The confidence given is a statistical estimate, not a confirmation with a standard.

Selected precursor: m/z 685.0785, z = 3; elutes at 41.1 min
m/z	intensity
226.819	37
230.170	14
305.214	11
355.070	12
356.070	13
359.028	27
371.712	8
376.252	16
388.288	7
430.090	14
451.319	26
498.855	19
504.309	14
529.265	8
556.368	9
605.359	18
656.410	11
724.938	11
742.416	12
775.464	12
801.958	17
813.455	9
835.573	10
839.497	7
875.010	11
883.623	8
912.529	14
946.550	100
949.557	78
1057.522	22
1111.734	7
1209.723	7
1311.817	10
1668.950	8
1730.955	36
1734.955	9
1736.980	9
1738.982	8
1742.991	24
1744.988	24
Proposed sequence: (tmtpro)-AQTHAEDLK(tmtpro)K(tmtpro)
Estimated confidence: near certain
Modifications: a TMTpro tag on the N-terminus, a TMTpro tag on K9 and a TMTpro tag on K10; Chemical formula: C72[13C]21H156N18[15N]6O26; Theoretical neutral mass: 2052.2149 Da; Precursor mass error: -0.6 ppm; Intensity explained: 35%; Backbone bonds with an ion: 9 of 9; Organism: Bdellovibrio bacteriovorus; Measured neutral mass: 2052.214 Da; Order taken from the database: none
Matched peaks:
305.214 → intact tag
371.712 → b4^2
376.252 → b1
451.319 → y1
498.855 → y3^2
504.309 → b2
529.265 → b7^2
556.368 → y4^2
605.359 → b3
656.410 → y6^2
724.938 → y7^2
742.416 → b4
775.464 → y8^2
801.958 → b9^2
813.455 → b5
839.497 → y9^2
883.623 → y2
1057.522 → b7
1111.734 → y4
1311.817 → y6

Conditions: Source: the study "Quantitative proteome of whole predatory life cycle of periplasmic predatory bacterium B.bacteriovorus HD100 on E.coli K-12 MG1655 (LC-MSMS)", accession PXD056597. Organism: Bdellovibrio bacteriovorus HD100. Sample conditions: strain: HD100 and K-12 MG1655; material: cell pellet; genotype: wild type; medium: Ca/HEPES buffer. Protease: trypsin. Instrument for these spectra: Orbitrap Fusion Lumos.